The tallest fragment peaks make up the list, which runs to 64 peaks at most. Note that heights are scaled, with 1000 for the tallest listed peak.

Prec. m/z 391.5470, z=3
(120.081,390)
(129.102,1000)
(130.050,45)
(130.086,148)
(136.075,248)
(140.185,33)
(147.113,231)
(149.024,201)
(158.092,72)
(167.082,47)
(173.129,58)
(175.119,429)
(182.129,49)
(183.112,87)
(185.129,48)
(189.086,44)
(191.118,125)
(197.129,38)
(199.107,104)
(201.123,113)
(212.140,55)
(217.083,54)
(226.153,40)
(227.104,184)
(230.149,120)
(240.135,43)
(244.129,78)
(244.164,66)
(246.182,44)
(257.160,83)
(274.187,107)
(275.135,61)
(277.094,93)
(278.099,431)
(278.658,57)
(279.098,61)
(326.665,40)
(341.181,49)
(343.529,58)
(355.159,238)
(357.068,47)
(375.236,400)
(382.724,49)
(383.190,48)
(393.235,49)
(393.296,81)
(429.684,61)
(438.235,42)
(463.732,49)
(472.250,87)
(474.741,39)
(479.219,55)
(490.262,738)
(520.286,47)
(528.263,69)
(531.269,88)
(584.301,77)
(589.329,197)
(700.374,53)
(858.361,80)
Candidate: TKPEQVDTVR
Est. probability: 98%
Competing matches: n/a
Modified residues: none
Formula: C49H85N15O18
Calculated mass: 1171.6197 Da
Error: -0.5 ppm
Bonds covered: 6 of 9
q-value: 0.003
Measured neutral mass: 1171.619 Da
Peak identities: y4 490.262, y1 175.119, y3 375.236, internal-PEQ 355.159, y5 589.329, b2 230.149, y2 274.187, y8 2+ 472.250, y2-NH3 257.160, b5 584.301, y1-NH3 158.092, b2-H2O 212.140, y6-NH3 700.374, y8-NH3 2+ 463.732, b4-H2O 438.235

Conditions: The sample was sourced from Arabidopsis thaliana. The study examines how Rubisco large subunit (RbcL) in Arabidopsis is processed at its N-terminus by chloroplast aminopeptidases (MetAP1C, AMPP2) and the acetyltransferase GNAT7. It asks how disrupting this pathway affects Rubisco assembly, stimulation and stability. This dataset is a quantitative proteome analysis related to AMPP2. Enzymatic digestion was performed using trypsin. These are HCD spectra acquired on Orbitrap Exploris 480.